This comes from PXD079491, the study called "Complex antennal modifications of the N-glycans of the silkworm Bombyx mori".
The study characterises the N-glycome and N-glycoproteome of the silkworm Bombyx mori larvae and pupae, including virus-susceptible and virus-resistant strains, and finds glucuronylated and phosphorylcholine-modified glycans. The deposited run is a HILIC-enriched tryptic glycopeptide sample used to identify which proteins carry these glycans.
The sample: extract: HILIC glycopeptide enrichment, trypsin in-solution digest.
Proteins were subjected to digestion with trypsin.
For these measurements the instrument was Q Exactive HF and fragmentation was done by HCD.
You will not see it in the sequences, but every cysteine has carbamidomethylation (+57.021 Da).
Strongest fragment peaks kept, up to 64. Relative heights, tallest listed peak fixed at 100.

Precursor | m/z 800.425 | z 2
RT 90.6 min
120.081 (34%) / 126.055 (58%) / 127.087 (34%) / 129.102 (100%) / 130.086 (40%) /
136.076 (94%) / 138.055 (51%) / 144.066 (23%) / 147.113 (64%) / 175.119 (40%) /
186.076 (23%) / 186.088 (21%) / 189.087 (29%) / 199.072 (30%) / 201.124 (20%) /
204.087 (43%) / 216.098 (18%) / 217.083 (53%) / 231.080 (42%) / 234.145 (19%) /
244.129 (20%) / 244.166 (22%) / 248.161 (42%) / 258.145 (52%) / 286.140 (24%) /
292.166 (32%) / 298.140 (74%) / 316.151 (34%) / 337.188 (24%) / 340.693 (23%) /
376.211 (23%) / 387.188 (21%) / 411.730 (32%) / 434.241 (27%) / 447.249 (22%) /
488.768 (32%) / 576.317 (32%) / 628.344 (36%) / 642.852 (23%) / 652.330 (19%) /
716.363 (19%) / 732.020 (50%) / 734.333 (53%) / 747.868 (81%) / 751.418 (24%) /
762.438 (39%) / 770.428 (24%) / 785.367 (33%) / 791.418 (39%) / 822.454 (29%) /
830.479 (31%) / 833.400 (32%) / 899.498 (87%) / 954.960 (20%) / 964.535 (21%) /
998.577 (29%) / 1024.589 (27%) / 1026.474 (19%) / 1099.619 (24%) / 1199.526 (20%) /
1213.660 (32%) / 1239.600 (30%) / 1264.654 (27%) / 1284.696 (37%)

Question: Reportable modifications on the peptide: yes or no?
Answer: No, none.

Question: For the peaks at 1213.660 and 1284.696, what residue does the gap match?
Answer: The gap comes to 71.036. The residue that fits is alanine (A), residue mass 71.037.

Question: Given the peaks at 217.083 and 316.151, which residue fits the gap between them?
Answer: Observed 99.068, residue mass 99.068, matched to valine (V).

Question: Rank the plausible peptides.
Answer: DTVANTVHSTVNLTK 0.99

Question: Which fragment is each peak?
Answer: 129.102 y1-H2O; 899.498 y8; 298.140 b3-H2O; 147.113 y1; 217.083 b2; 248.161 y2; 130.086 y1-NH3; 762.438 y7; 791.418 prec-H2O(2+); 1284.696 y12; 316.151 b3; 1213.660 y11; 199.072 b2-H2O; 1239.600 b12; 189.087 a2; 1099.619 y10; 642.852 y12(2+); 387.188 b4

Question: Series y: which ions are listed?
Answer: y1, y2, y7, y8, y10, y11 and y12.